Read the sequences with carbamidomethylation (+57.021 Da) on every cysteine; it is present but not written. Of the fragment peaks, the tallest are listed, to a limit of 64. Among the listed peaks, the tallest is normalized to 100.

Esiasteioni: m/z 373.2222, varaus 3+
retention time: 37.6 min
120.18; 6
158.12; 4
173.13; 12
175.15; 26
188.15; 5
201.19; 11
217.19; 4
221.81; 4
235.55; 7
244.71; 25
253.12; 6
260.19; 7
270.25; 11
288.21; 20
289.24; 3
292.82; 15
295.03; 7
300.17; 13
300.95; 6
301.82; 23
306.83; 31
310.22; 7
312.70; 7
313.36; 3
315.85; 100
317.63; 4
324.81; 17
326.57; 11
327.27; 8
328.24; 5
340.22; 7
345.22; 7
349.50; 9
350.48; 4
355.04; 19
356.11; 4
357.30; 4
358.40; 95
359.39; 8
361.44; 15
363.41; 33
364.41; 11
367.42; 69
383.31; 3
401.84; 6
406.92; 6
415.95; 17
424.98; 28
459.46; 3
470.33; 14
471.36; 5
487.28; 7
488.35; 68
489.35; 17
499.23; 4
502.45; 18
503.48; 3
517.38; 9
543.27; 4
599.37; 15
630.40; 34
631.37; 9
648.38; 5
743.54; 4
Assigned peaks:
175.15  y1+
288.21  y2+
188.15  y3++
488.35  y4+
244.71  y4++
648.38  y5+
324.81  y5++
424.98  y7++
270.25  b2+
383.31  b3+
470.33  b4+
630.40  b5+
315.85  b5++
743.54  b6+
158.12  y1-NH3+
357.30  y3-H2O+
306.83  b5-H2O++
363.41  b6-H2O++
415.95  b7++ or y7-H2O++
367.42  p-H2O+++
489.35  y4+ iso1
631.37  b5+ iso1
Interpretation: LRLSCLSIR
Posterior probability: 99%
Formula: C47H88N16O13S
Theoretical neutral mass: 1116.6437 Da
Precursor mass error: +0.9 ppm
Explained intensity: 56%
Backbone bonds with an ion: 7 of 8
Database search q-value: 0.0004
Measured neutral mass: 1116.645 Da

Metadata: Sample details: run type: standard; material: synthetic tryptic peptide pool. Fragment spectra were generated by CID and measured on Orbitrap Fusion ETD. MS2 resolution: low (0.5 m/z tolerance). Origin: chemical peptide synthesis.